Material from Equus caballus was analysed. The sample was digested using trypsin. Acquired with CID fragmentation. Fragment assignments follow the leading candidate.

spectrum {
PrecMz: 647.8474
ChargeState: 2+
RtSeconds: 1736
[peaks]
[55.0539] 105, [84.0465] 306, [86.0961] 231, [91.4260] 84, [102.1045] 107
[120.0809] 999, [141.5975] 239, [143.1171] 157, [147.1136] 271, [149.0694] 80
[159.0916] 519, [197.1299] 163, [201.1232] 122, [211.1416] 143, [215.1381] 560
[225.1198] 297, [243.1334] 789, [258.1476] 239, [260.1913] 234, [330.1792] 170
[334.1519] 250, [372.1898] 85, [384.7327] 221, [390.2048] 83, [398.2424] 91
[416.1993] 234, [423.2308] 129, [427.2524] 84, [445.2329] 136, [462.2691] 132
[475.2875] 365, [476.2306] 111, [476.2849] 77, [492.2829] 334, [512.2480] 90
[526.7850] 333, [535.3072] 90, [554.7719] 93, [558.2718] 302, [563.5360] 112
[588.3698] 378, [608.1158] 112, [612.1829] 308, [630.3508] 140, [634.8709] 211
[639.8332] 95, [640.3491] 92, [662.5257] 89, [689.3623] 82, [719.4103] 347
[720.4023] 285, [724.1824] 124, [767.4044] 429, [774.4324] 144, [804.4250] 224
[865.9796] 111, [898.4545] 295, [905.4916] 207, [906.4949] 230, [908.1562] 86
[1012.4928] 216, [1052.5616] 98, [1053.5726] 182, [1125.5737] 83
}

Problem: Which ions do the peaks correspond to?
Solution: 120.0809: F immonium, 243.1334: b2, 215.1381: a2, 159.0916: W immonium, 588.3698: y5, 475.2875: y4, 719.4103: y6, 526.7850: y8^2+, 558.2718: b4-H2O, 225.1198: b2-H2O, 147.1136: y1, 258.1476: y2-NH3, 86.0961: L/I immonium, 906.4949: y7 iso1, 905.4916: y7, 201.1232: internal LS, 1052.5616: y8, 372.1898: b3-H2O, 390.2048: b3

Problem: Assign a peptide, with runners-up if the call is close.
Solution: ELFWMLSLQK
P(correct): 0.99
Probably mixed in: GILNMFQMTIK (2+), giving 398.2424: b4, 492.2829: y4, 898.4545: y7, 1012.4928: y8, 1125.5737: y9